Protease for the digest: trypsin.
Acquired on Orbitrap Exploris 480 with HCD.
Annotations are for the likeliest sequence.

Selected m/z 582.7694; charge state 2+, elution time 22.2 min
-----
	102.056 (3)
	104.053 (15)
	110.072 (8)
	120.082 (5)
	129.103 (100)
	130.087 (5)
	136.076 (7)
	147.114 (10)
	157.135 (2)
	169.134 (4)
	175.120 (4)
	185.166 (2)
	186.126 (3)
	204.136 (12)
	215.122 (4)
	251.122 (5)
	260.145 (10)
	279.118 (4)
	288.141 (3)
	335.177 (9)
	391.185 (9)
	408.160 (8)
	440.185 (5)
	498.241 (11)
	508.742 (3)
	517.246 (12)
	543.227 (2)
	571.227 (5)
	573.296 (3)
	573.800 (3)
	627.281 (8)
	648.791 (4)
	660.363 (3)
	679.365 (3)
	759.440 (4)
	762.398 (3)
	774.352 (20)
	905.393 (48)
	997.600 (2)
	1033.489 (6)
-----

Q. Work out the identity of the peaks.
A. immonium E (102.056) | immonium M (104.053) | immonium F (120.082) | y1-H2O (129.103) | y1-NH3 (130.087) | immonium Y (136.076) | y1 (147.114) | y2-H2O (186.126) | y2 (204.136) | MF-CO internal (251.122) | b2 (260.145) | MF internal (279.118) | y3 (335.177) | b3 (391.185) | MFE internal (408.160) | FEY internal (440.185) | y4 (498.241) | y8^2 (517.246) | MFEY internal (571.227) | y5 (627.281) | y6 (774.352) | y7 (905.393) | y8 (1033.489)

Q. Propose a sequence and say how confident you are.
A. MKMFEYMGK
Probability correct: 0.99